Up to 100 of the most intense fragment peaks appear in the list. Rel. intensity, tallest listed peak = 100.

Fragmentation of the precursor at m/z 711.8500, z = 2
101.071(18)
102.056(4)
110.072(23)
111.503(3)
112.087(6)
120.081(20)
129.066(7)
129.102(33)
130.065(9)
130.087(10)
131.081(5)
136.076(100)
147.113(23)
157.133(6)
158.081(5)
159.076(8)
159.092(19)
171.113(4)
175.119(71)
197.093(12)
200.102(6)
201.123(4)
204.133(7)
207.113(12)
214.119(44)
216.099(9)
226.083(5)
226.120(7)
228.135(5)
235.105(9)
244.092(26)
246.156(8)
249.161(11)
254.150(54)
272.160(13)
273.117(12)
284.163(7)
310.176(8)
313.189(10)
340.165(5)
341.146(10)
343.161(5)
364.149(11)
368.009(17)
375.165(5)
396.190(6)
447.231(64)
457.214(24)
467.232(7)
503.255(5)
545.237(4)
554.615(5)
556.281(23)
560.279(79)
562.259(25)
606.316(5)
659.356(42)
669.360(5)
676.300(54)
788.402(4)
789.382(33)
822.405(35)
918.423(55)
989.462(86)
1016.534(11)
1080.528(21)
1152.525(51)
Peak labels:
147.113,y1
310.176,y2
457.214,y3
556.281,y4
669.360,y5
1080.528,y9
214.119,b2
343.161,b3
129.102,y1-H2O
130.087,y1-NH3
1016.534,y9-CH4SO
197.093,b2-NH3
313.189,internal QAI
341.146,internal NEP
101.071,Q immonium
102.056,E immonium
136.076,Y immonium
Possible sequences:
1) VNEPDQAIVM[+15.9949]YK - 0.99
Calculated mass: 1421.6861 Da | Precursor error: -0.4 ppm | Explained intensity: 27% | Cleavages seen: 7 of 11 | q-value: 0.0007 | Residues whose order the peaks leave open: V1-N2, P4-A7

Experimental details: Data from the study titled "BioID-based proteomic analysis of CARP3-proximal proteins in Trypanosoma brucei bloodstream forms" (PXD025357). This sample is of Trypanosoma brucei origin. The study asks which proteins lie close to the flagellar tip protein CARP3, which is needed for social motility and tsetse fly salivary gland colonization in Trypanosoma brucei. Conditions of this sample: material: cells; time: bloodstream form. Proteolysis: trypsin. Measured on Q Exactive. Peaks come from MaxQuant's processed lists, in which most multiply charged fragments are given as 1+.